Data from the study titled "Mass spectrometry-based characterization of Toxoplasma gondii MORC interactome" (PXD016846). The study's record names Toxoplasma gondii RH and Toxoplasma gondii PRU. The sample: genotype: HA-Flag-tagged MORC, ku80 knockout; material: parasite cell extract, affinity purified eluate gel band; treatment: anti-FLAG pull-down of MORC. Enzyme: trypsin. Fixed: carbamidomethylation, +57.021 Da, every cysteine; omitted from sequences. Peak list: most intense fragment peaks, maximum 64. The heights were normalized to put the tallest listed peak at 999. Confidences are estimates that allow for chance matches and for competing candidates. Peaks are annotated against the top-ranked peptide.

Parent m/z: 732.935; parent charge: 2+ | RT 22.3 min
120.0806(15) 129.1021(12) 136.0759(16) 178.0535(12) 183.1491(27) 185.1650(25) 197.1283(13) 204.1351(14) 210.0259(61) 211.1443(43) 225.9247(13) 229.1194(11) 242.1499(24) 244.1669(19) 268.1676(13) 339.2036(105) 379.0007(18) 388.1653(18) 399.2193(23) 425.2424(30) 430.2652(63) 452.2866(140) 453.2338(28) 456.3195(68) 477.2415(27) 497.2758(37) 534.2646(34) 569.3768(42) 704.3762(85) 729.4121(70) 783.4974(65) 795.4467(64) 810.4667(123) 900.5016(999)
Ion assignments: 204.1351 y2 +GK | 477.2415 y4 +CI | 534.2646 y5 +G | 704.3762 y7 +AV | 900.5016 y9 +PV | 211.1443 b2 +LP | 452.2866 b4 +LQ | 129.1021 y1-H2O | 183.1491 a2 | 197.1283 internal PV | 242.1499 internal LQ | 268.1676 internal PVA | 339.2036 internal PLQ | 388.1653 internal AVGC
What it could be: {"LPLQIPVAVGCIGK": "98%"}
Mods: only the fixed ones
Formula: C67H117N17O17S
Calculated mass: 1463.8534 Da
Intensity explained: 66%
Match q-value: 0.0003
Protein match: Aminopeptidase N, putative (BN1205_065140, B9Q7I5)
Position in protein: 559-572
Order not shown by the fragments: L1-P2, L3-Q4, P6-V7, A8-V9, C11-I12, G13-K14